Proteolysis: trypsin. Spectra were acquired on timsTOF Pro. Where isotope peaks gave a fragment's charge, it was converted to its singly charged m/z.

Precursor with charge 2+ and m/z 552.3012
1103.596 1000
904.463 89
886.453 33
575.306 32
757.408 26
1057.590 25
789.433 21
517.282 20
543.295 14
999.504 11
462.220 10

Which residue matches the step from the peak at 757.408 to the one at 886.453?
The interval measures 129.045 and matches glutamate (E), residue mass 129.043.

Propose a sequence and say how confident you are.
AKDK(+86.04)LDEAK
ID confidence: 90%

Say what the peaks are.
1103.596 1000 p
904.463 89 y7
886.453 33 b7
575.306 32 y5
757.408 26 b6
1057.590 25 none
789.433 21 y6
517.282 20 none
543.295 14 p-18^2
999.504 11 none
462.220 10 y4

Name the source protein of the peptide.
V-type proton ATPase subunit G 3 (Atp6v1g3, Q8BMC1), residues 18 to 26.

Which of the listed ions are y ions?
y4, y5, y6 and y7.

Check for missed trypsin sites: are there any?
1, C-terminal to K2.